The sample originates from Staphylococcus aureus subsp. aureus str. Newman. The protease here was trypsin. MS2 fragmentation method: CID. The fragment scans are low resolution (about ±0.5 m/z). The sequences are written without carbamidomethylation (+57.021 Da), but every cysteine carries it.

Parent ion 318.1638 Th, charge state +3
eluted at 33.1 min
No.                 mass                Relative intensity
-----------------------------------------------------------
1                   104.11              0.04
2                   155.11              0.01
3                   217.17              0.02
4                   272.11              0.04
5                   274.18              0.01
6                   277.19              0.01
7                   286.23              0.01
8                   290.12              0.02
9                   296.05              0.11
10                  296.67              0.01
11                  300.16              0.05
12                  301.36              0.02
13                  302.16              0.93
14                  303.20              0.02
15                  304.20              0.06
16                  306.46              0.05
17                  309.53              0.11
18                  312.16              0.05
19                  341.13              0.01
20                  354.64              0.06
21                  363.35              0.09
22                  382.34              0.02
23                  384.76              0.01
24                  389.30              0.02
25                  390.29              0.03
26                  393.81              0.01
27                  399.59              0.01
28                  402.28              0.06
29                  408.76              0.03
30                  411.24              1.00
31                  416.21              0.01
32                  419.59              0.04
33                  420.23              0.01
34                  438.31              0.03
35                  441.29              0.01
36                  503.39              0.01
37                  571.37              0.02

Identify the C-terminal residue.
K, that is, lysine.

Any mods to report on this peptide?
Yes. Modification entry: a heavy SILAC label on K7.

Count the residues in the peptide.
It has 7 residues.

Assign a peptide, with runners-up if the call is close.
MLHETWK[+8.0142]
Est. probability: 90%
Other possibilities: none found

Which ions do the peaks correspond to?
y(4)+ (571.37), y(5)++ (354.64), y(6)++ (411.24), b(3)+ (382.34)

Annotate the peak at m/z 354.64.
That's y(5)++ at m/z 354.64, in other words the last 5 residues (HETWK), charge 2+.